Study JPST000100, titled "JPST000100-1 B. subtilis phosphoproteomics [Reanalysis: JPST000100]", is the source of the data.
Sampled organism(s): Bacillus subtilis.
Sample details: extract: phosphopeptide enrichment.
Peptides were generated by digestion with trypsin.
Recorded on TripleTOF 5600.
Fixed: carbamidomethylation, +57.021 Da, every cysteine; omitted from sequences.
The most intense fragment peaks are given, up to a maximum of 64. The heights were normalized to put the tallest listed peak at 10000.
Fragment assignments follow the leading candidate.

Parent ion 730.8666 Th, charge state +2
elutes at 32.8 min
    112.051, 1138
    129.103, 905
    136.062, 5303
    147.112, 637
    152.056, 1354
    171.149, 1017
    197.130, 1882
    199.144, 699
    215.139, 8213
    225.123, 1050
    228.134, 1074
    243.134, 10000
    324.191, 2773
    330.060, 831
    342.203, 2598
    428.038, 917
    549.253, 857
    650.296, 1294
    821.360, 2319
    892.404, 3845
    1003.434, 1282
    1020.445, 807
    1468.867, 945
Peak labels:
147.11: y1 +K
549.25: y5
650.30: y6 +T
821.36: y8 +GN
892.40: y9 +A
1020.45: y10 +Q
243.13: b2 +EL
342.20: b3 +V
129.10: y1-H2O
1003.43: y10-NH3
225.12: b2-H2O
324.19: b3-H2O
215.14: a2
171.15: int(VV-CO)
199.14: int(VV)
228.13: int(VQ)
Assignment: ELVVQAGNTGTQ[Deamidated]DK, probability 90%
Molecular formula: C60H101N17O25 | Precursor error: +2.2 ppm | Matched intensity: 76% | Bond coverage: 8 of 13 | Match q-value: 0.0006 | Neutral mass: 1459.719 Da | Order taken from the database: E1-L2, G7-N8, G10-D13